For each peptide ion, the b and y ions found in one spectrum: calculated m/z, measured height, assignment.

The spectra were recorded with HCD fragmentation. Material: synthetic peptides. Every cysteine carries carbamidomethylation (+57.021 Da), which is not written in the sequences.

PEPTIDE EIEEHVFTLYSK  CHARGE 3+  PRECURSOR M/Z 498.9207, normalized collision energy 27
147.11	13.43 <y1>
199.11	1.49 <y3^2>
234.14	37.30 <y2>
243.13	4.48 <b2>
255.65	4.48 <y4^2>
306.17	2.98 <y5^2>
397.21	52.25 <y3>
497.77	49.24 <y8^2>
510.29	29.86 <y4>
562.29	31.35 <y9^2>
611.34	47.75 <y5>
626.81	100.00 <y10^2>
683.36	7.46 <y11^2>
758.41	49.24 <y6>
857.48	26.86 <y7>
994.54	4.48 <y8>

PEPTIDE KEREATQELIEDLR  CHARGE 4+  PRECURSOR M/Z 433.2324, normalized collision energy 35
175.12	25.00 <y1>
288.20	100.00 <y2>
307.67	1.00 <b5^2>
323.18	2.00 <y5^2>
358.19	11.00 <b6^2>
403.23	20.00 <y3>
422.22	27.00 <b7^2>
486.74	56.01 <b8^2>
532.27	56.98 <y4>
543.29	18.99 <b4>
614.33	4.00 <b5>
645.36	33.01 <y5>
758.44	2.00 <y6>
843.43	6.00 <b7>
972.47	10.00 <b8>

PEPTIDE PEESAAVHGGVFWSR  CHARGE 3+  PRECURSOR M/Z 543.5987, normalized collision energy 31
175.12	4.00 <y1>
227.10	32.01 <b2>
356.15	18.01 <b3>
411.19	16.00 <b8^2>
439.70	4.00 <b9^2>
443.18	3.00 <b4>
473.24	58.01 <y8^2>
514.21	3.00 <b5>
522.77	4.00 <y9^2>
558.29	9.00 <y10^2>
585.25	16.00 <b6>
593.81	12.00 <y11^2>
595.30	18.99 <y4>
637.33	29.00 <y12^2>
684.32	10.00 <b7>
701.85	60.01 <y13^2>
751.39	18.99 <y6>
766.37	68.02 <y14^2>
808.41	100.00 <y7>
945.47	50.00 <y8>
1044.54	10.00 <y9>
1115.57	3.00 <y10>

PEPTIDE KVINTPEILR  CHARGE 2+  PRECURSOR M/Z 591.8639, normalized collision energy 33
175.12	12.00 <y1>
228.17	14.00 <b2>
288.20	3.00 <y2>
314.19	1.00 <y5^2>
341.25	10.00 <b3>
401.29	6.00 <y3>
455.30	2.00 <b4>
556.35	4.00 <b5>
627.38	41.99 <y5>
728.43	21.00 <y6>
782.44	2.00 <b7>
842.47	56.01 <y7>
895.52	2.00 <b8>
955.56	100.00 <y8>
1008.61	2.00 <b9>
1054.63	31.01 <y9>

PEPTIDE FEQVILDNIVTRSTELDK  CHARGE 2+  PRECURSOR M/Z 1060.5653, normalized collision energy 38
147.11	13.00 <y1>
262.14	17.00 <y2>
277.12	46.00 <b2>
375.22	8.00 <y3>
405.18	100.00 <b3>
504.25	28.00 <b4>
617.33	4.00 <b5>
692.35	5.00 <y6>
808.94	2.00 <b14^2>
848.45	3.00 <y7>
949.49	10.00 <y8>
1048.56	16.00 <y9>
1161.65	5.00 <y10>
1275.69	28.00 <y11>
1390.72	21.00 <y12>
1503.80	33.01 <y13>
1616.86	22.00 <b14>
1715.95	4.00 <y15>

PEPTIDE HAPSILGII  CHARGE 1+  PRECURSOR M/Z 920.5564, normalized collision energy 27
209.10	34.01 <b2>
393.19	10.00 <b4>
415.29	5.00 <y4>
506.27	31.01 <b5>
528.38	3.00 <y5>
619.36	50.00 <b6>
676.38	30.00 <b7>
712.46	100.00 <y7>
783.50	12.00 <y8>
789.46	81.98 <b8>

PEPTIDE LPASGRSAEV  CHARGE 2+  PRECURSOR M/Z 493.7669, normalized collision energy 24
118.09	2.00 <y1>
211.14	8.00 <b2>
282.18	3.00 <b3>
369.21	1.00 <b4>
388.70	1.00 <y8^2>
435.23	10.00 <b9^2>
437.22	100.00 <y9^2>
618.32	3.00 <y6>
705.35	10.00 <y7>
740.40	2.00 <b8>
776.39	26.00 <y8>
869.45	2.00 <b9>
873.44	11.00 <y9>

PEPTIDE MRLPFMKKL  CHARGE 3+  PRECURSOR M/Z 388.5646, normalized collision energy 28
132.10	23.00 <y1>
201.12	11.00 <b3^2>
249.65	8.00 <b4^2>
260.17	4.00 <y4^2>
260.20	41.99 <y2>
288.15	29.00 <b2>
382.23	4.00 <y6^2>
388.29	13.00 <y3>
388.70	18.01 <b6^2>
401.23	100.00 <b3>
516.80	5.00 <b8^2>
519.33	27.00 <y4>
645.35	30.00 <b5>
666.40	13.00 <y5>
763.45	3.00 <y6>
776.39	11.00 <b6>
904.49	10.00 <b7>